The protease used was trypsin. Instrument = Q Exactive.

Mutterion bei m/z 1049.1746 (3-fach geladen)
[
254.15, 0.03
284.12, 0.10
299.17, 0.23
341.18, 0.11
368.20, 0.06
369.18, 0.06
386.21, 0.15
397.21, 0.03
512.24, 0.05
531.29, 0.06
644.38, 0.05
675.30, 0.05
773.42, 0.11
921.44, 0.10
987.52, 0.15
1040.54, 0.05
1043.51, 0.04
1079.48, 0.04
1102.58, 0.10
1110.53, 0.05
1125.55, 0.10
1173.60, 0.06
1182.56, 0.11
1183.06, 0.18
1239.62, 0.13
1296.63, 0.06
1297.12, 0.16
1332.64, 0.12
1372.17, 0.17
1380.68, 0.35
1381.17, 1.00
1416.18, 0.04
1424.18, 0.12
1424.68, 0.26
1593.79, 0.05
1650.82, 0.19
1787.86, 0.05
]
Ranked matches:
1. ANLSPADIDYINAHGTSTMADTIELGAVER 99%
Molecular formula: C133H213N37O49S
Monoisotopic mass: 3144.5034 Da
Precursor mass error: -0.4 ppm
Explained intensity: 57%
Bond coverage: 15 of 29
Neutral mass: 3144.502 Da
Ion assignments:
[
254.15, 0.03 unknown
284.12, 0.10 int PAD
299.17, 0.23 b3
341.18, 0.11 unknown
368.20, 0.06 b4-H2O
369.18, 0.06 b4-NH3
386.21, 0.15 b4
397.21, 0.03 unknown
512.24, 0.05 int PADID
531.29, 0.06 y5
644.38, 0.05 y6
675.30, 0.05 unknown
773.42, 0.11 y7
921.44, 0.10 b18²⁺
987.52, 0.15 unknown
1040.54, 0.05 unknown
1043.51, 0.04 y20²⁺
1079.48, 0.04 unknown
1102.58, 0.10 y10
1110.53, 0.05 unknown
1125.55, 0.10 unknown
1173.60, 0.06 b11
1182.56, 0.11 y22²⁺
1183.06, 0.18 y22²⁺+i
1239.62, 0.13 unknown
1296.63, 0.06 y24²⁺
1297.12, 0.16 unknown
1332.64, 0.12 unknown
1372.17, 0.17 b27²⁺
1380.68, 0.35 y26²⁺
1381.17, 1.00 unknown
1416.18, 0.04 unknown
1424.18, 0.12 y27²⁺
1424.68, 0.26 y27²⁺+i
1593.79, 0.05 y15
1650.82, 0.19 y16
1787.86, 0.05 y17
]